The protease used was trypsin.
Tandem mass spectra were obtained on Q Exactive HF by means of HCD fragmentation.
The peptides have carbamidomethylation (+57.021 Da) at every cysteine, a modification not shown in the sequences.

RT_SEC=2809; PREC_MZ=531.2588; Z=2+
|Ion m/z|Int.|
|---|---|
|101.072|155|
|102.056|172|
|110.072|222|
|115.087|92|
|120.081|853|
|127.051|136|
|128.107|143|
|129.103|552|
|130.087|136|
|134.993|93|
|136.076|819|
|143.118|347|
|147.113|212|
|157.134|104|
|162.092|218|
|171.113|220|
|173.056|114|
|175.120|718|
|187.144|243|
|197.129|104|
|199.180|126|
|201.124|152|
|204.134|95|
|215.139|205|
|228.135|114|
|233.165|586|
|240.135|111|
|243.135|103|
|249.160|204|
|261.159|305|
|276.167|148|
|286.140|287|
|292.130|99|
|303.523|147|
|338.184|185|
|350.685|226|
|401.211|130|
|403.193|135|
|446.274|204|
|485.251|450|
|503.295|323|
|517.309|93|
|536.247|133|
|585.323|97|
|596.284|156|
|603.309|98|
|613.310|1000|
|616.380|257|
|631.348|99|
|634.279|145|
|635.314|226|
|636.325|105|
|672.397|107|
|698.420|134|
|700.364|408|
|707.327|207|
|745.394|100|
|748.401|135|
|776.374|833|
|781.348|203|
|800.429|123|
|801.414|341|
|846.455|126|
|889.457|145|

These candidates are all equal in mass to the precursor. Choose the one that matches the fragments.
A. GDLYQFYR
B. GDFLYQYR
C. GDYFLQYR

Candidate A, GDLYQFYR. Matched fragment ions of the b and y series: 8 for A, 4 for B and 4 for C.

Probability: 99%
Fragment ions:
ion	m/z
y1	175.120
y2	338.184
y3	485.251
y4	613.310
y5	776.374
y6	889.457
b2	173.056
b3	286.140
y4-NH3	596.284
imm. Q	101.072
imm. F	120.081
imm. Y	136.076